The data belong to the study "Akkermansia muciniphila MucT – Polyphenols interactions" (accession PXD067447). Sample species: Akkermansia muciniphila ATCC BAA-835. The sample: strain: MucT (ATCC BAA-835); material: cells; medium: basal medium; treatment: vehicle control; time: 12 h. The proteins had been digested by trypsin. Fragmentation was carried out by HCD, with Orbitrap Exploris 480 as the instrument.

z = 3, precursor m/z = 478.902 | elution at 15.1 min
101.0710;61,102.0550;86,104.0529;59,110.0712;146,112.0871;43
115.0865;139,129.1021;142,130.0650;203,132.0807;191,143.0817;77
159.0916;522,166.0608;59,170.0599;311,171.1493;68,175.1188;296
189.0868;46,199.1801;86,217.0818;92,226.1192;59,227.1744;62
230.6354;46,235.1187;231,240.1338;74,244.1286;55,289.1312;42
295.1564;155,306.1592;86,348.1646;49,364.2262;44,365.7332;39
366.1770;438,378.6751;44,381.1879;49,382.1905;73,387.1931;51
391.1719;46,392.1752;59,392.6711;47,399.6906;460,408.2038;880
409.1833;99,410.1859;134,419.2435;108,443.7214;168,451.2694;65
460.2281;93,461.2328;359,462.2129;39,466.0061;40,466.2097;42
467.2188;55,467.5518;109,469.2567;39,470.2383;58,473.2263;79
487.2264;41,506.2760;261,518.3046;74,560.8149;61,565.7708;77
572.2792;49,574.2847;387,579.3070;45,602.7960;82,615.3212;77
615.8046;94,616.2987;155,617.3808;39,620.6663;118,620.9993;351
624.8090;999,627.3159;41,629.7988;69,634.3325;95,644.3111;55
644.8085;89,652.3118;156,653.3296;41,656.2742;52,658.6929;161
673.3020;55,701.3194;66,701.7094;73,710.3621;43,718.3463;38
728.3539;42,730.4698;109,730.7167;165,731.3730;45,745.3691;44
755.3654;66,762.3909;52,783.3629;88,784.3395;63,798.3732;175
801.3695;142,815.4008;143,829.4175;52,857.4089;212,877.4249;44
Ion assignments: 101.0710 is Q immonium | 104.0529 is M immonium | 112.0871 is R-NH3 immonium | 159.0916 is W immonium | 175.1188 is y(1) | 289.1312 is y(2)-NH3 | 306.1592 is y(2) | 392.1752 is b(6)-H2O(2+) | 392.6711 is b(6)-NH3(2+) | 419.2435 is y(3) | 473.2263 is p-NH3(3+) | 487.2264 is int. TNRD | 506.2760 is y(4) | 565.7708 is y(9)-NH3(2+) | 574.2847 is y(9)(2+) | 615.8046 is y(10)-H2O(2+) | 616.2987 is y(10)-NH3(2+) | 624.8090 is y(10)(2+) | 634.3325 is y(5) | 656.2742 is b(5)-NH3 | 673.3020 is b(5) | 745.3691 is y(6)-NH3 | 762.3909 is y(6) | 784.3395 is b(6)-NH3 | 801.3695 is b(6) | 877.4249 is y(7)
Shortlist:
1. WTNRDQQSLMR	0.99
PTMs: none; Chemical formula: C59H95N21O19S; Calculated monoisotopic mass: 1433.6834 Da; Share of listed intensity explained: 31%; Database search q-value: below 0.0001; Source protein: TPM domain-containing protein (Amuc_1023, B2UQW4); Protein positions: 27-37; Species: Akkermansia muciniphila; Neutral mass: 1433.684 Da